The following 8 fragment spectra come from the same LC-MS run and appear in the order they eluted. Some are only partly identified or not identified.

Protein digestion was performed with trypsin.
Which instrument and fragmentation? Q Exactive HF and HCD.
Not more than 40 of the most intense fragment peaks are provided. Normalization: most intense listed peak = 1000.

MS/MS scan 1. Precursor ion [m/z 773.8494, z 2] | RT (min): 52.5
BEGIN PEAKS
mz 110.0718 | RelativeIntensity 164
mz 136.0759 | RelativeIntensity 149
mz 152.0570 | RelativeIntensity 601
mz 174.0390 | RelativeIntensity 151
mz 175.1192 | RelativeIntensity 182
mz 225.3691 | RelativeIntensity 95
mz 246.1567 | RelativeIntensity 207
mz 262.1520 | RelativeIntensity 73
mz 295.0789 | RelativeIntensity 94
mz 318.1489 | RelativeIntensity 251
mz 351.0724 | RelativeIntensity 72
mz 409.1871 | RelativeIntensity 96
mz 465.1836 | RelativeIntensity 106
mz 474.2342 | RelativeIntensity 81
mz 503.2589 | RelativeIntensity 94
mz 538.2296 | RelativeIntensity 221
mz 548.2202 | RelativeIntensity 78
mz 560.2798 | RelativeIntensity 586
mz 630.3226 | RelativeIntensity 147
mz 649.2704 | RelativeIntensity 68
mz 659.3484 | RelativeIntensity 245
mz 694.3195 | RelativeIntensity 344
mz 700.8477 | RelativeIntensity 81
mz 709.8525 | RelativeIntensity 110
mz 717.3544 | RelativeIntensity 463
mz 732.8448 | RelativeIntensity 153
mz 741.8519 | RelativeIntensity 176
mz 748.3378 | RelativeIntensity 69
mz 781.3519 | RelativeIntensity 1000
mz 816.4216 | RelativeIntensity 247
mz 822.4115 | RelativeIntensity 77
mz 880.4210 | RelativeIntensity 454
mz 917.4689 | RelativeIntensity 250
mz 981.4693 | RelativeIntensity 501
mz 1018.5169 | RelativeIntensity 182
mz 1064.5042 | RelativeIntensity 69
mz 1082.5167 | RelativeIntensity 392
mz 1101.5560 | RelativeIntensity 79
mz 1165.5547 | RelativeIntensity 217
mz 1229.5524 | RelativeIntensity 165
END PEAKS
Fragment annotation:
y1+	175.12
y2+	262.15
y3+	409.19
y4+	538.23
y6+	694.32
y7+	781.35
y8+	880.42
y9+	981.47
y10+	1082.52
b4+	465.18
y4-CH4SO+	474.23
y6-CH4SO+	630.32
y7-CH4SO+	717.35
y8-CH4SO+	816.42
y9-CH4SO+	917.47
y10-CH4SO+	1018.52
y10-H2O+	1064.50
b5-H2O+	548.22
b6-H2O+	649.27
b7-H2O+	748.34
p-CH4SO++	741.85
int(MM[+31.9898])	295.08
Sequences that fit:
1) LGMM[+31.9898]TTVSGVEM[+15.9949]SR (fair, 75%)
2) LGM[+31.9898]MTTVSGVEM[+15.9949]SR (speculative, 15%)
These differ only in where the modification sits.
Neutral mass: 1545.684 Da

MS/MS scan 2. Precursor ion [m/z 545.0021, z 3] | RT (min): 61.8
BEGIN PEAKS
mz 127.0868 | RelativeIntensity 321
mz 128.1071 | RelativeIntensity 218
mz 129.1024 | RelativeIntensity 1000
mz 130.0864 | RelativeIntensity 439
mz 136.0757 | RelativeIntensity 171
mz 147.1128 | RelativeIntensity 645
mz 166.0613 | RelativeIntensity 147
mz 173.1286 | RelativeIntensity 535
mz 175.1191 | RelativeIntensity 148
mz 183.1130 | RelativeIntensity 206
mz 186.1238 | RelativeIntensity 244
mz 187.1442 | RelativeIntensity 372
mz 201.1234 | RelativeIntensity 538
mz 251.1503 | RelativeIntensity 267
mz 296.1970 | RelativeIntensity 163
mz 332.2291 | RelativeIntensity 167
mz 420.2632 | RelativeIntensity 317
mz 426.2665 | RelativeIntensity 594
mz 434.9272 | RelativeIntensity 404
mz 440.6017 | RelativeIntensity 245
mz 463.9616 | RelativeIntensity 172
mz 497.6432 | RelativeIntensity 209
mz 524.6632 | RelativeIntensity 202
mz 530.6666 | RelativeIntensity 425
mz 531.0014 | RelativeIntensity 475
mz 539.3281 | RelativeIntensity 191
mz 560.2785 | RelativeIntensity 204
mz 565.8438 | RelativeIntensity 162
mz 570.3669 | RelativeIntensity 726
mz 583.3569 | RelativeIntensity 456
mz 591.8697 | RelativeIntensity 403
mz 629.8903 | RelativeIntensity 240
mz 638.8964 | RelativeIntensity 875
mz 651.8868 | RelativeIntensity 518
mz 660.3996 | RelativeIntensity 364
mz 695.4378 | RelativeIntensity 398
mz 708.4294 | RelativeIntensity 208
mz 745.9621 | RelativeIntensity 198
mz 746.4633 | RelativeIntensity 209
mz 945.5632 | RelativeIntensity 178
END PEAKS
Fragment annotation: none made
Sequences that fit: no reliable match
Neutral mass: 1631.984 Da

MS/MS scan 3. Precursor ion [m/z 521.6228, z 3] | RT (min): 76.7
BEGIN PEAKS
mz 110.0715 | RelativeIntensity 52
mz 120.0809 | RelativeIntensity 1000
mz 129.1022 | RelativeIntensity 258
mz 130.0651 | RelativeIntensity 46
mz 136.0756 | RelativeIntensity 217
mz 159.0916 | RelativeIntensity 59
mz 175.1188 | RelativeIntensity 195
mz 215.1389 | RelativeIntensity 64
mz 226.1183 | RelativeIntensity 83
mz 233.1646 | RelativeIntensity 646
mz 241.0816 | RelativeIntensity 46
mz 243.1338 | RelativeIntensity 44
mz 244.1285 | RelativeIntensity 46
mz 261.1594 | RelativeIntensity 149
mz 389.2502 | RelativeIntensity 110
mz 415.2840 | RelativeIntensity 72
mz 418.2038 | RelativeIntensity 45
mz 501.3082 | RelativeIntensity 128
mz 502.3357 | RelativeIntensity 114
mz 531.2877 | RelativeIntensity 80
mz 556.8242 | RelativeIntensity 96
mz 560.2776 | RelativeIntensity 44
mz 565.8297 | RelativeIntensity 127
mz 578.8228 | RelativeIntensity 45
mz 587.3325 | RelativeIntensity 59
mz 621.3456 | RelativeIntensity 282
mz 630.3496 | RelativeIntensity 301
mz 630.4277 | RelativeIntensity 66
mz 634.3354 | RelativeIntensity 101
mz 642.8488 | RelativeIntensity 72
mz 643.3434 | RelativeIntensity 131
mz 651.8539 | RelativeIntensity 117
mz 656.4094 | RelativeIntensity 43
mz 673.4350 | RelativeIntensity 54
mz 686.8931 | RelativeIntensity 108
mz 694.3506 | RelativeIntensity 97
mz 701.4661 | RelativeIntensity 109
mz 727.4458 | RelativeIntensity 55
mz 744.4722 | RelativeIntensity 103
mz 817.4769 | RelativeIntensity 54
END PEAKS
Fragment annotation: none made
Sequences that fit: no confident match
Neutral mass: 1561.847 Da

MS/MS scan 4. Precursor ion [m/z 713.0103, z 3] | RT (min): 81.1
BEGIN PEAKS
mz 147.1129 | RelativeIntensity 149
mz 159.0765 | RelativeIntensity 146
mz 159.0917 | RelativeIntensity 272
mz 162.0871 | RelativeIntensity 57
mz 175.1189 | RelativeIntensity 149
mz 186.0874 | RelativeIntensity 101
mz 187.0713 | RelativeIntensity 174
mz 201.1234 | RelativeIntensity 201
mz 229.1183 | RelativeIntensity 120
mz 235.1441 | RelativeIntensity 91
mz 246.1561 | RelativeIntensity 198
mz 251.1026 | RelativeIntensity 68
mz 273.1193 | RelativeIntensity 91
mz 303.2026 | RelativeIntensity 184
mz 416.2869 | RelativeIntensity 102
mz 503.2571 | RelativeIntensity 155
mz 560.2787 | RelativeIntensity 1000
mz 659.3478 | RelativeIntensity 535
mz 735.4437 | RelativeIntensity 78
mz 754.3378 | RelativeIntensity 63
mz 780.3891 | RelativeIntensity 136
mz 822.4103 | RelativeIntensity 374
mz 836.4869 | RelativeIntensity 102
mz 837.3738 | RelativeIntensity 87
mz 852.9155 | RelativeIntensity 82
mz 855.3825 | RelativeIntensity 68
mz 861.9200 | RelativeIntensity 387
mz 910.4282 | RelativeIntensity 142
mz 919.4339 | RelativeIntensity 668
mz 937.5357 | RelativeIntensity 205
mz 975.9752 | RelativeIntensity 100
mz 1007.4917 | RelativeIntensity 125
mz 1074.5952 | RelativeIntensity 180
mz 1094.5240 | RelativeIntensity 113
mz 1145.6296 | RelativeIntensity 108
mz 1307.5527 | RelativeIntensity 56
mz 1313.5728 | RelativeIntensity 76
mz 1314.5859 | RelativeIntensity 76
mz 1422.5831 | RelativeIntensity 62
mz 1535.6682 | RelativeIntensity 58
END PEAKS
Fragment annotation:
y1+	147.11
y3+	303.20
y4+	416.29
y7+	735.44
y8+	836.49
y9+	937.54
y10+	1074.60
y11+	1145.63
y15++	780.39
y16++	861.92
y17++	919.43
y18++	975.98
b2+	187.07
y16-H2O++	852.92
y17-H2O++	910.43
a2+	159.08
int(DI-CO)	201.12
int(DI)	229.12
Sequences that fit:
1) ADIDYN[-17.0265]TSEAHTTYGVIGVK (fair, 70%)
2) none of these (speculative, 30%)
Neutral mass: 2136.009 Da

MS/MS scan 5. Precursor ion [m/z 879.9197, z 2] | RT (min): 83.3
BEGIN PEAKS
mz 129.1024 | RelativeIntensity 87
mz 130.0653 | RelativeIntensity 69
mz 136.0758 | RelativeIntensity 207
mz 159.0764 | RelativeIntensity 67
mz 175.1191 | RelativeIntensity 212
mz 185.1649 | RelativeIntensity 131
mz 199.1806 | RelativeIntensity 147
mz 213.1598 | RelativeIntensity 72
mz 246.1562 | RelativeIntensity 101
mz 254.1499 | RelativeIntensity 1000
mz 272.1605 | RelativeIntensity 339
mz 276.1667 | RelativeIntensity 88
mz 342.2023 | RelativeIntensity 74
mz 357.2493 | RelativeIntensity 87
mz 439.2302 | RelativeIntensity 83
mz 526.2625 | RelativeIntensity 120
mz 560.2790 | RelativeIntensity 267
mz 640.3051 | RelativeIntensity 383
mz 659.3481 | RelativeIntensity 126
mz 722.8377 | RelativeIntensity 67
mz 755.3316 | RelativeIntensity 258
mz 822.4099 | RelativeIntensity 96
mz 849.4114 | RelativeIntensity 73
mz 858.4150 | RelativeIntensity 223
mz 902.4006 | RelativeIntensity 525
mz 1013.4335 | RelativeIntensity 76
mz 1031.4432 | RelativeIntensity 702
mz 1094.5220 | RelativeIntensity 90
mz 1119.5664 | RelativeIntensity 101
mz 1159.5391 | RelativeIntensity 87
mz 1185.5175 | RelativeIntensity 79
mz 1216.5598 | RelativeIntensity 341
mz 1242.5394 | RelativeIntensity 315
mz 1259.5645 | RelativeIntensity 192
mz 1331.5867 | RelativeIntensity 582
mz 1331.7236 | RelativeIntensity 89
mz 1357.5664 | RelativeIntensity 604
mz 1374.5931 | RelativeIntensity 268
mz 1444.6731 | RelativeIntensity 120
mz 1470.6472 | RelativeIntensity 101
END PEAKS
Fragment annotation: none made
Sequences that fit: not identified
Neutral mass: 1757.825 Da

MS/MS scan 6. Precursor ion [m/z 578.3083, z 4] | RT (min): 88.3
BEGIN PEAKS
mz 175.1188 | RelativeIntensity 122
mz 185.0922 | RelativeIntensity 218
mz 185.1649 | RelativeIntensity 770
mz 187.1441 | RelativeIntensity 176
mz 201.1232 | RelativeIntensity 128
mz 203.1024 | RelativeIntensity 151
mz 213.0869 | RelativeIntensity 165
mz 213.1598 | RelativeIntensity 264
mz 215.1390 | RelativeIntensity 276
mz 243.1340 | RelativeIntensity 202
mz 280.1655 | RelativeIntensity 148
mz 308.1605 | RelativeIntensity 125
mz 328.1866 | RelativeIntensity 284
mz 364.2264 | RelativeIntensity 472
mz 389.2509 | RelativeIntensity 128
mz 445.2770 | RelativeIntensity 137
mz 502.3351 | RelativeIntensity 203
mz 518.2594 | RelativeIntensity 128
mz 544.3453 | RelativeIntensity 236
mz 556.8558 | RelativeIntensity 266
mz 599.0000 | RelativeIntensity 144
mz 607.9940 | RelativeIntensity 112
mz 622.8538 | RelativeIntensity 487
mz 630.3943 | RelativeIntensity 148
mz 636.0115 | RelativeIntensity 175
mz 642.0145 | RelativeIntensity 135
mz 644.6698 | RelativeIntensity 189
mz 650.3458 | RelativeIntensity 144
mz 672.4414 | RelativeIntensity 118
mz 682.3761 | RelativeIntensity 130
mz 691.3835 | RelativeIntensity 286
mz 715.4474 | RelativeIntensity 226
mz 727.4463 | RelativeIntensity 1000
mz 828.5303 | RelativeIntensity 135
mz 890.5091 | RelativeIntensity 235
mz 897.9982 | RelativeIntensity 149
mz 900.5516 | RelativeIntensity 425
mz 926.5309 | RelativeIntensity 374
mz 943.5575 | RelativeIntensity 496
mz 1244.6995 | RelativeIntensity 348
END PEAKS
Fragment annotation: none made
Sequences that fit: unassigned
Neutral mass: 2309.204 Da

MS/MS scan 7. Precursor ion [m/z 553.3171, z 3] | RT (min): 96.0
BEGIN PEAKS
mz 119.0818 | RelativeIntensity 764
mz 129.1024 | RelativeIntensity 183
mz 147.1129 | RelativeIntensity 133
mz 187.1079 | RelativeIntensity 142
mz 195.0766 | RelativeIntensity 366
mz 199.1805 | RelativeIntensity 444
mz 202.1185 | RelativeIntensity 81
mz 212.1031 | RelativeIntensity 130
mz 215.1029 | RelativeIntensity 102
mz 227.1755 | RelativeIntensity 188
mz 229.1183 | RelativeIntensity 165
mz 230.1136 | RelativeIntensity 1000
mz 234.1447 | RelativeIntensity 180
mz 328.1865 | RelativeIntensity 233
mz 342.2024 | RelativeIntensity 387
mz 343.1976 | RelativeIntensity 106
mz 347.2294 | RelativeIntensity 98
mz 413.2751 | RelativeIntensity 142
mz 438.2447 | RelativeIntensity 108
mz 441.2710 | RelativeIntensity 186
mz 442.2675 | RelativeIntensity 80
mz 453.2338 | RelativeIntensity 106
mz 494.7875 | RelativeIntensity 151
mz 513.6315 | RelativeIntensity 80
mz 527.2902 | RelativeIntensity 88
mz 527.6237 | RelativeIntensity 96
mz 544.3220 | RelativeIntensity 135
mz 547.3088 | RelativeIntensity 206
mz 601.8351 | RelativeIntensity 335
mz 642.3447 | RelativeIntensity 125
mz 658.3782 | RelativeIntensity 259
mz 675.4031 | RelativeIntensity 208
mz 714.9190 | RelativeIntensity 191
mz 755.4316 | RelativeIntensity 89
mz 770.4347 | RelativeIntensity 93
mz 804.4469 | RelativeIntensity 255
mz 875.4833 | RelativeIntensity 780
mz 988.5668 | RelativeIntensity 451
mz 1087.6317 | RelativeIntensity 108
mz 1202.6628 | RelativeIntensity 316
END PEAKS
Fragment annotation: none made
Sequences that fit: no peptide assigned
Neutral mass: 1656.929 Da

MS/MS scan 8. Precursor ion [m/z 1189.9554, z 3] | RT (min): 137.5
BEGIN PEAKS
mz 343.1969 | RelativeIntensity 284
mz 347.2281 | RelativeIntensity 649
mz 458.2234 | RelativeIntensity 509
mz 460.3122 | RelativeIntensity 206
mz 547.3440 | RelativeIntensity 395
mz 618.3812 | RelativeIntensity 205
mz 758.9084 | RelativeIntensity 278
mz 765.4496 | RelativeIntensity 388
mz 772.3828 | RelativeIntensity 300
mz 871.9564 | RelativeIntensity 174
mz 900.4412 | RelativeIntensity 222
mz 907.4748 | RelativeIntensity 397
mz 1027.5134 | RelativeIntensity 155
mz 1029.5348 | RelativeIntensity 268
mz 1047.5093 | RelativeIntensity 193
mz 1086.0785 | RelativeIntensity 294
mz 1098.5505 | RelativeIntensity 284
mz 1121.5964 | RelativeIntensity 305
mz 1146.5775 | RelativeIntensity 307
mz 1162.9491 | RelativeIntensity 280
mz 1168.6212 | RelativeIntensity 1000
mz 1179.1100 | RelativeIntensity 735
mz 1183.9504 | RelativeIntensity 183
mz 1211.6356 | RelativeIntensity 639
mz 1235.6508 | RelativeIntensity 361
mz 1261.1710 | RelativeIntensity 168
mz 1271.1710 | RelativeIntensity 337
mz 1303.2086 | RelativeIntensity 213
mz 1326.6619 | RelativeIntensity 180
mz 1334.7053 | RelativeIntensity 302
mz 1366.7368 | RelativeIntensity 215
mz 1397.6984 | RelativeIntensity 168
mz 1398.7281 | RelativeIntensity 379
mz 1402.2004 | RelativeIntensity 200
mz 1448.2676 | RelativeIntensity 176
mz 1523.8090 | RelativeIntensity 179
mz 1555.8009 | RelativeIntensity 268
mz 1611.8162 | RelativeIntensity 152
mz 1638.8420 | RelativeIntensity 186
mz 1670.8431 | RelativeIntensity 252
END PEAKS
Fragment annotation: none made
Sequences that fit: no peptide assigned
Neutral mass: 3566.844 Da